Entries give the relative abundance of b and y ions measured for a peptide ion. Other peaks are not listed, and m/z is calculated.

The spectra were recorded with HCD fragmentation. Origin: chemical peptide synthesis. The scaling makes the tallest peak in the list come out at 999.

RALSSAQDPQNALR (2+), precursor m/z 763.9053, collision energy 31
175.12 75 y1
228.15 3 b2
288.20 5 y2
341.23 5 b3
359.24 6 y3
428.26 3 b4
473.28 4 y4
515.29 5 b5
527.77 4 b10++
584.79 10 b11++
586.33 7 b6
620.31 30 b12++
676.85 3 b13++
698.39 999 y6
714.39 20 b7
829.42 872 b8
926.47 3 b9
941.48 4 y8
1012.52 8 y9
1054.53 13 b10
1099.55 9 y10
1168.57 9 b11
1186.58 7 y11
1239.61 12 b12
1299.67 7 y12
1352.69 26 b13
1370.70 20 y13

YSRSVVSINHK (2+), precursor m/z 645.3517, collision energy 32
147.11 182 y1
284.17 393 y2
398.21 133 y3
407.20 49 b3
503.77 36 b9++
511.30 24 y4
572.30 287 b10++
593.30 60 b5
598.33 54 y5
692.37 176 b6
697.40 34 y6
779.40 141 b7
883.50 28 y8
892.49 224 b8
1006.53 999 b9
1143.59 144 b10

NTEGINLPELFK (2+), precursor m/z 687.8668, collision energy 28
147.11 85 y1
216.10 563 b2
294.18 143 y2
345.14 97 b3
402.16 229 b4
407.27 96 y3
515.25 69 b5
536.31 28 y4
580.32 29 y10++
629.29 39 b6
630.85 26 y11++
633.36 945 y5
742.37 84 b7
746.44 273 y6
860.49 919 y7
968.47 10 b9
973.57 201 y8
1030.59 999 y9
1081.55 13 b10
1159.64 642 y10
1228.62 9 b11
1260.68 11 y11